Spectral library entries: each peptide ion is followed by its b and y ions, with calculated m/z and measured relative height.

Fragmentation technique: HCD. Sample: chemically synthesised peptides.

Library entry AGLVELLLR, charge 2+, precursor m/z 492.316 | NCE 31
129.066 3 b2
175.119 9 y1
242.150 38 b3
288.203 8 y2
341.218 4 b4
371.745 2 y6 2+
401.287 13 y3
470.261 2 b5
514.371 35 y4
643.414 100 y5
742.482 68 y6
855.566 6 y7
912.588 8 y8

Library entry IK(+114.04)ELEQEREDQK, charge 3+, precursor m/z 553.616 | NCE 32
147.113 29 y1
243.140 9 b3 2+
275.171 34 y2
356.229 13 b2
390.198 8 y3
485.272 7 b3
531.247 10 y8 2+
587.789 31 y9 2+
652.310 100 y10 2+
675.342 12 y5
692.839 40 b10 2+
756.868 8 b11 2+
773.379 88 y11 2+
932.443 15 y7

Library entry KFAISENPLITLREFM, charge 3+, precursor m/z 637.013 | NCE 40
150.058 18 y1
276.171 4 b2
297.127 4 y2
347.208 8 b3
395.708 3 b7 2+
460.292 19 b4
547.324 8 b5
557.319 3 b10 2+
582.270 14 y4
676.366 21 b6
695.354 21 y5
790.409 100 b7
796.402 90 y6
887.462 3 b8
909.486 97 y7
1000.546 9 b9
1022.570 10 y8
1119.623 5 y9

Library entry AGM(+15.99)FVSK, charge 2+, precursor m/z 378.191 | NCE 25
129.066 27 b2
147.113 17 y1
234.145 60 y2
276.101 27 b3
314.162 17 y5 2+
333.213 21 y3
342.673 14 y6 2+
423.170 8 b4
480.282 71 y4
522.238 4 b5
627.317 48 y5
684.339 100 y6

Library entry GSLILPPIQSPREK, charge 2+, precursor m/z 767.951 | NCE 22
258.145 11 b3
371.229 46 b4
484.313 37 b5
526.298 70 y9 2+
529.309 2 y4
581.366 3 b6
582.840 17 y10 2+
616.341 3 y5
639.382 5 y11 2+
695.924 2 y12 2+
744.400 2 y6
791.503 1 b8
919.561 1 b9
954.537 6 y8
1051.589 100 y9
1164.674 12 y10
1277.758 1 y11